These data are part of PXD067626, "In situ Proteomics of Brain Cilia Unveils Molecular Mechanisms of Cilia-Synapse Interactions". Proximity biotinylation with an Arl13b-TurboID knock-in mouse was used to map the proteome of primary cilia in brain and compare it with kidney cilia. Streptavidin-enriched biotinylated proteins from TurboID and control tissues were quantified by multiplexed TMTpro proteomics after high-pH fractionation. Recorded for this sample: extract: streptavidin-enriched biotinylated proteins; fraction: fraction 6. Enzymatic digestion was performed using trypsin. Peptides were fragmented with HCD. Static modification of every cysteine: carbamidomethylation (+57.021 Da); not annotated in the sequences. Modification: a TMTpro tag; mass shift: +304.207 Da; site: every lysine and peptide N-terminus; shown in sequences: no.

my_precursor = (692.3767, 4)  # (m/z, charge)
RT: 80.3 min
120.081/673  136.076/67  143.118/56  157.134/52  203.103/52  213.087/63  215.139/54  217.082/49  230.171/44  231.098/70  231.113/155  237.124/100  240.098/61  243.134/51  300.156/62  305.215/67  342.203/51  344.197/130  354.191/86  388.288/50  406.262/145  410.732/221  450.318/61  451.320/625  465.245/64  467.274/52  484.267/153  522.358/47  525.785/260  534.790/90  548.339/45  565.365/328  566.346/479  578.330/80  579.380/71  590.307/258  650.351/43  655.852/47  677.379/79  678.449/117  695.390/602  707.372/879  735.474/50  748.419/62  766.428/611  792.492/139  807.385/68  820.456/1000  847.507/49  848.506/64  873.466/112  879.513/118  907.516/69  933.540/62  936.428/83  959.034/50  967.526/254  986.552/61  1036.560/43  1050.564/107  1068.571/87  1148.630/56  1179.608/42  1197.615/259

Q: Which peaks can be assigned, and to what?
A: 300.16 internal LDA; 305.22 tag ion; 342.20 internal ILD; 406.26 b1; 451.32 y1; 548.34 y2-NH3; 565.37 y2; 650.35 b3; 678.45 y3; 707.37 b4; 792.49 y4; 820.46 b5; 907.52 y5; 933.54 b6; 1036.56 y6; 1050.56 y16-NH3++

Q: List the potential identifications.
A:
1. TPM(+15.99)GIILDALEQQEDNINK (0.99)